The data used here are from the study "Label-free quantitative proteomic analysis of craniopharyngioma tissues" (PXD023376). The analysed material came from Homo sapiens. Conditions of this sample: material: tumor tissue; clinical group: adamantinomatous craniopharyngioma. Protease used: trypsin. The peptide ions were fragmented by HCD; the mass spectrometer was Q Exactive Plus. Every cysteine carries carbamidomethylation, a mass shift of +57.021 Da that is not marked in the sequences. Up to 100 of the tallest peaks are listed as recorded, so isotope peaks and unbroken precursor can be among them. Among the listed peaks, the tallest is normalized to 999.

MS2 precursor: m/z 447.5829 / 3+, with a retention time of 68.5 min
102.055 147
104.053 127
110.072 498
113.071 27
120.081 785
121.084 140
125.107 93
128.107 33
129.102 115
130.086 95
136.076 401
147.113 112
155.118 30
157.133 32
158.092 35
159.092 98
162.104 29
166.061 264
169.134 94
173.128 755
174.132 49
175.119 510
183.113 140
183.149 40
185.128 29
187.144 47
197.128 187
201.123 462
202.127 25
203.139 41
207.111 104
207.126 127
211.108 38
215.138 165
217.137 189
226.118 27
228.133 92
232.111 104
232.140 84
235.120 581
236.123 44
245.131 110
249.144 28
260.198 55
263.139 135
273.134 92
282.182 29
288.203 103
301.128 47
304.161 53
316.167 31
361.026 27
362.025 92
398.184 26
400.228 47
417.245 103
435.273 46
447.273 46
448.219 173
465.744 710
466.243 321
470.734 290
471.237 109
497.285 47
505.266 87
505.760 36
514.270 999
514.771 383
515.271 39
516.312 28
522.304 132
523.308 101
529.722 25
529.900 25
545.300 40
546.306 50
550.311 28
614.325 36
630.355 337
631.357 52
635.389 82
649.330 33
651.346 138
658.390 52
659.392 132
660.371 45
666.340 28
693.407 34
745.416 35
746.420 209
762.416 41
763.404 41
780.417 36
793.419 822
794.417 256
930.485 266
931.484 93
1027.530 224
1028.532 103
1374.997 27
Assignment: LSLPHYNVIER
Confidence: firm
Mods: none
Theoretical neutral mass: 1339.7248 Da
Share of listed intensity explained: 60%
Backbone bonds with an ion: 10 of 10
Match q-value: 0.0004
Measured neutral mass: 1339.727 Da
Order taken from the database: none
Explained peaks:
* 514.270 = y8++
* 793.419 = y6
* 173.128 = a2
* 465.744 = y7++
* 235.120 = internal-PH
* 175.119 = y1
* 110.072 = immonium H
* 201.123 = b2
* 136.076 = immonium Y
* 514.771 = y8++ M+1
* 630.355 = y5
* 466.243 = y7++ M+1
* 930.485 = y7
* 794.417 = y6 M+1
* 1027.530 = y8
* 102.055 = immonium E
* 183.113 = b2-H2O
* 207.126 = internal-PH-CO
* 1028.532 = y8 M+1
* 417.245 = y3
* 931.484 = y7 M+1
* 273.134 = internal-HY-CO
* 505.266 = y8-H2O++
* 304.161 = y2
* 631.357 = y5 M+1
* 174.132 = a2 M+1
* 301.128 = internal-HY
* 236.123 = internal-PH M+1
* 515.271 = y8++ M+2
* 614.325 = y10++
* 505.760 = y8-NH3++
* 158.092 = y1-NH3
* 516.312 = y4
* 398.184 = internal-PHY
* 202.127 = b2 M+1